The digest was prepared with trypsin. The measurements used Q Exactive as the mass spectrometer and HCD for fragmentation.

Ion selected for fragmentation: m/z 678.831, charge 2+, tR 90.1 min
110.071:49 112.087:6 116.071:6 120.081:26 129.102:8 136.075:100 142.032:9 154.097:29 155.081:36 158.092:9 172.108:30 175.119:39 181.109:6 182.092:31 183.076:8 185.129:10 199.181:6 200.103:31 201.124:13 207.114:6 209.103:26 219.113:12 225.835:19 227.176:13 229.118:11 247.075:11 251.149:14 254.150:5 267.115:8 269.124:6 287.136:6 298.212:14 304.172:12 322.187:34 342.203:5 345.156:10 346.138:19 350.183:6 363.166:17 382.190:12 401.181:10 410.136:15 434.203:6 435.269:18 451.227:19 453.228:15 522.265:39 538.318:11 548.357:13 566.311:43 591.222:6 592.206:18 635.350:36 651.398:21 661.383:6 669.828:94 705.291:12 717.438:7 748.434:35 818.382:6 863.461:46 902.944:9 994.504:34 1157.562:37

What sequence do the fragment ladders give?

The precursor is at m/z 678.831, its charge is 2+, and its neutral mass is 1355.647 Da.

y series, reading in from the C-terminus, initial value water plus a proton (19.018):
y1 175.119: +156.101 = R
y3 451.227: +276.108 = a gap, perhaps E + F
y4 522.265: +71.038 = A
y5 635.350: +113.085 = L/I
y6 748.434: +113.084 = L/I
y7 863.461: +115.027 = D
y8 994.504: +131.043 = M
y9 1157.562: +163.058 = Y
Subtract the last y ion from the whole peptide (MH+): 199.09 = a gap, perhaps A + Q

b series, reading in from the N-terminus, initial value a proton (1.007):
b2 200.103: +199.096 = a gap, perhaps A + Q
b3 363.166: +163.063 = Y

That gives [gap 199.096]YMDLLA[gap 276.108]R; these steps do not settle the rest. Mass does not tell L from I, so L stands for either.

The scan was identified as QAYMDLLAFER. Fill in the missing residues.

QA weighs 199.096, for the gap of 199.096.
FE weighs 276.111, for the gap of 276.108.
Its calculated mass is 1355.654 Da, and the precursor gives 1355.647.

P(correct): 99%
Fragment assignments:
mz,ion
112.087,immonium R-NH3
120.081,immonium F
136.075,immonium Y
158.092,y1-NH3+
172.108,a2+
175.119,y1+
182.092,b2-H2O+
183.076,b2-NH3+
185.129,int LA
199.181,int LL-CO
200.103,b2+
201.124,int DL-CO
219.113,int AF
227.176,int LL
229.118,int DL
247.075,int MD
287.136,y2-NH3+
298.212,int LLA
342.203,int DLL
345.156,b3-H2O+
346.138,b3-NH3+
363.166,b3+
410.136,int YMD
434.203,y3-NH3+
451.227,y3+
522.265,y4+
591.222,b5-H2O+
592.206,b5-NH3+
635.350,y5+
669.828,parent-H2O++
705.291,b6-NH3+
748.434,y6+
863.461,y7+
994.504,y8+
1157.562,y9+